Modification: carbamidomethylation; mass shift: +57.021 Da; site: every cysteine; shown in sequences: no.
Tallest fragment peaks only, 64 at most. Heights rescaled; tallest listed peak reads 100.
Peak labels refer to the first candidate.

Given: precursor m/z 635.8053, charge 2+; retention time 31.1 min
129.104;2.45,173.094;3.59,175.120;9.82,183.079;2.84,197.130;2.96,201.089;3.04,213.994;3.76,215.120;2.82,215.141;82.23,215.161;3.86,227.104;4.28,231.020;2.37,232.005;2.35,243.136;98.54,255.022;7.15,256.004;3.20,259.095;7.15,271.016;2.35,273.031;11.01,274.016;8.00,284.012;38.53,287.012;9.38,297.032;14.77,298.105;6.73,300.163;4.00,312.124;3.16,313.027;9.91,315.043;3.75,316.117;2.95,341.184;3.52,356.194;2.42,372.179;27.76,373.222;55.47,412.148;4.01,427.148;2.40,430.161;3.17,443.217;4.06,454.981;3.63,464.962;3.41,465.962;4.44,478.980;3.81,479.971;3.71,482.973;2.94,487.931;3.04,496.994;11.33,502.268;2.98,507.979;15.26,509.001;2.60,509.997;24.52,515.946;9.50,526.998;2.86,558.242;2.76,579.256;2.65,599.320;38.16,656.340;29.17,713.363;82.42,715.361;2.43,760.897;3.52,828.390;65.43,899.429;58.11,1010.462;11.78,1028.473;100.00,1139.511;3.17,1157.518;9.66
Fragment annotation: 175.12: y1 +R; 373.22: y3 +PT; 502.27: y4 +E; 599.32: y5 +P; 656.34: y6 +G; 713.36: y7 +G; 828.39: y8 +D; 899.43: y9 +A; 1028.47: y10 +E; 1157.52: y11 +E; 579.26: y11^2; 243.14: b2 +LE; 372.18: b3 +E; 443.22: b4 +A; 558.24: b5 +D; 356.19: y3-NH3; 1010.46: y10-H2O; 1139.51: y11-H2O; 215.14: a2; 173.09: internal EA-CO; 183.08: internal EA-H2O; 201.09: internal EA; 227.10: internal PE; 259.10: internal EE; 298.11: internal EAD-H2O; 316.12: internal EAD
Putative peptide: LEEADGGPEPTR
How sure: 99%
Could also be: none close
Modifications: none
Elemental formula: C52H83N15O22
Theoretical neutral mass: 1269.5837 Da
Precursor mass error: +9.7 ppm
Matched intensity: 74%
Precursor neutral mass: 1269.596 Da

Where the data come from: The sample comes from Homo sapiens. Fragmentation technique: HCD.